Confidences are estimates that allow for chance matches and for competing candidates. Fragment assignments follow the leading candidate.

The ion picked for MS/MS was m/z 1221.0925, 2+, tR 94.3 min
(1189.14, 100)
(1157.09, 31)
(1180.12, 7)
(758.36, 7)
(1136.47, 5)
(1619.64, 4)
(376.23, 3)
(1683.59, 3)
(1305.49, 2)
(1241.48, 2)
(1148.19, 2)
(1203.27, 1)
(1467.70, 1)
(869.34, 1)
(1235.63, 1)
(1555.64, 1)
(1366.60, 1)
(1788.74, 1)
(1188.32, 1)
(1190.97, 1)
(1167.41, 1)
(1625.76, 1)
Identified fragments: y1 at 376.23, y5 at 758.36, y8 at 1136.47, y9 at 1235.63, y10 at 1366.60, y11 at 1467.70, y13 at 1625.76, b9 at 1305.49, b11 at 1555.64, b12 at 1683.59, b8-H2O at 1188.32
ID: (+229.16)-M(+15.99)M(+15.99)EYGTTMVSYQPLGDK(+229.16), 0.90
Monoisotopic mass: 2440.1730 Da; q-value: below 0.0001; Protein match: Glutamate decarboxylase 2 (Gad2, P48320); Measured neutral mass: 2440.170 Da; Order taken from the database: M1-Y4, G5-T6, S10-Y11, P13-D16

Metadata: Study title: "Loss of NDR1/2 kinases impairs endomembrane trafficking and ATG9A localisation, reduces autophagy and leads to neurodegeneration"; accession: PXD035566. Organism of origin: Mus musculus. The sample: strain: C57BL/6J background; material: hippocampus; time: postnatal day 20; extract: total proteome (phospho-enrichment flow-through), high-pH reversed-phase fraction; tmt mix: 5 control and 5 Ndr1/2 double knockout hippocampi; fraction: high-pH fraction 4. enzyme=trypsin. Fragmentation: CID; instrument: Orbitrap Eclipse. The fragment scans are low resolution (about ±0.5 m/z).